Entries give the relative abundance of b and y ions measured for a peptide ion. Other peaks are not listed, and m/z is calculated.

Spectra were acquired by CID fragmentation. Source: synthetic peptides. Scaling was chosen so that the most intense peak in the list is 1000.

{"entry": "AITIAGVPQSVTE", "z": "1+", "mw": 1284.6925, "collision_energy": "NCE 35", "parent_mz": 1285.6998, "peaks": {"626.387": [50, "b7+"], "660.320": [1000, "y6+"], "759.388": [20, "y7+"], "816.410": [60, "y8+"], "851.499": [20, "b9+"], "887.447": [50, "y9+"], "938.531": [30, "b10+"], "1000.531": [20, "y10+"], "1037.599": [120, "b11+"], "1101.579": [40, "y11+"], "1138.647": [60, "b12+"]}}

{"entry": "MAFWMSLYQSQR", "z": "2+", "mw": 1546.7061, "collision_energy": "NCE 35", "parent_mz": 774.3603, "peaks": {"303.178": [80, "y2+"], "350.153": [130, "b3+"], "390.210": [410, "y3+"], "518.268": [440, "y4+"], "536.233": [190, "b4+"], "599.787": [70, "y9++"], "667.273": [350, "b5+"], "673.322": [280, "y10++"], "681.331": [770, "y5+"], "708.840": [30, "y11++"], "754.305": [90, "b6+"], "794.416": [200, "y6+"], "867.389": [280, "b7+"], "881.448": [1000, "y7+"], "1012.488": [660, "y8+"], "1030.453": [230, "b8+"], "1158.511": [300, "b9+"], "1198.567": [200, "y9+"], "1245.543": [80, "b10+"], "1345.636": [30, "y10+"], "1373.602": [80, "b11+"]}}

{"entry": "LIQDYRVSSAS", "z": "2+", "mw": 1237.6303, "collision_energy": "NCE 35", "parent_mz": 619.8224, "peaks": {"227.175": [150, "b2+"], "264.119": [70, "y3+"], "303.664": [10, "y6++"], "351.151": [90, "y4+"], "355.234": [130, "b3+"], "385.196": [10, "y7++"], "442.709": [30, "y8++"], "444.751": [20, "b7++"], "450.219": [120, "y5+"], "470.261": [140, "b4+"], "488.267": [130, "b8++"], "506.738": [1000, "y9++"], "531.783": [180, "b9++"], "563.280": [230, "y10++"], "567.301": [540, "b10++"], "606.321": [180, "y6+"], "633.324": [50, "b5+"], "769.384": [200, "y7+"], "789.425": [190, "b6+"], "884.411": [450, "y8+"], "888.494": [270, "b7+"], "975.526": [440, "b8+"], "1012.469": [750, "y9+"], "1062.558": [150, "b9+"], "1125.553": [10, "y10+"], "1133.595": [20, "b10+"]}}

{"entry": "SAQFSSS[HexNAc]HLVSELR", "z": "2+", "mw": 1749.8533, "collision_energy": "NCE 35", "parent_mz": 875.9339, "peaks": {"287.135": [30, "b3+"], "288.203": [490, "y2+"], "417.246": [110, "y3+"], "427.248": [20, "y7++"], "434.203": [130, "b4+"], "504.278": [1000, "y4+"], "518.223": [80, "b8++"], "521.235": [80, "b5+"], "572.304": [40, "y8++"], "574.765": [30, "b9++"], "603.346": [580, "y5+"], "608.267": [120, "b6+"], "624.299": [20, "b10++"], "659.336": [140, "y10++"], "667.815": [90, "b11++"], "716.430": [350, "y6+"], "732.336": [30, "b12++"], "732.870": [120, "y11++"], "788.878": [120, "b13++"], "796.899": [120, "y12++"], "832.418": [630, "y13++"], "853.489": [730, "y7+"], "898.379": [20, "b7+"], "1143.600": [130, "y8+"], "1148.522": [140, "b9+"], "1230.632": [120, "y9+"], "1247.590": [470, "b10+"], "1317.664": [350, "y10+"], "1334.622": [10, "b11+"], "1463.665": [210, "b12+"], "1464.733": [140, "y11+"], "1576.749": [60, "b13+"]}}

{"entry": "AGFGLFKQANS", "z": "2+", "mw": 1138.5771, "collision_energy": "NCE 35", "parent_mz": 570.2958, "peaks": {"220.093": [115, "y2+"], "274.145": [26, "y5++"], "276.134": [77, "b3+"], "291.130": [13, "y3+"], "333.156": [115, "b4+"], "347.680": [13, "y6++"], "404.222": [38, "y7++"], "419.188": [115, "y4+"], "425.235": [64, "b8++"], "446.240": [551, "b5+"], "460.753": [103, "b9++"], "506.267": [615, "y9++"], "517.775": [1000, "b10++"], "534.777": [218, "y10++"], "547.283": [846, "y5+"], "593.308": [244, "b6+"], "694.352": [872, "y6+"], "721.403": [179, "b7+"], "807.436": [115, "y7+"], "849.462": [167, "b8+"], "864.457": [218, "y8+"], "920.499": [590, "b9+"], "1011.526": [26, "y9+"], "1034.542": [26, "b10+"]}}